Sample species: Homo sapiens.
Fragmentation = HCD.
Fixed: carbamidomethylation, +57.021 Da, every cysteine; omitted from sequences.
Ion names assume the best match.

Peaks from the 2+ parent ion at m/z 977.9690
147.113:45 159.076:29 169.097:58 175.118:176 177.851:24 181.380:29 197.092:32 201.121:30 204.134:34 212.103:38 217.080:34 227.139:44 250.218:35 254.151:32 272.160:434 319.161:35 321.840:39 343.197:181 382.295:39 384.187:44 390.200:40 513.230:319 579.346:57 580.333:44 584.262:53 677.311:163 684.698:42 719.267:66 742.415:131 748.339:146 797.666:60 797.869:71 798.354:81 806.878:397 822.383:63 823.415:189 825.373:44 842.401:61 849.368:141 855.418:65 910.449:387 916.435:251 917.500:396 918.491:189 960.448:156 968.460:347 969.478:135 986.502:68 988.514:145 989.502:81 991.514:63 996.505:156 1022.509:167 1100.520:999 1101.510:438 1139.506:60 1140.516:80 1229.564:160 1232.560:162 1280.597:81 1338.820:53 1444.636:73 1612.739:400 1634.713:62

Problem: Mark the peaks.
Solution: 147.11 (y1); 204.13 (y2); 319.16 (y3); 390.20 (y4); 677.31 (y7); 748.34 (y8); 916.44 (y10); 1100.52 (y12); 1229.56 (y13); 1612.74 (y17); 806.88 (y17++); 842.40 (y18++); 159.08 (b2); 272.16 (b3); 343.20 (b4); 855.42 (b9); 797.87 (y17-H2O++); 798.35 (y17-NH3++); 254.15 (b3-H2O); 169.10 (int. AP); 384.19 (int. PASQ); 513.23 (int. PASQE)

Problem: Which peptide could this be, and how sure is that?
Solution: SALAPASQEPSPAASAEADGK [99%]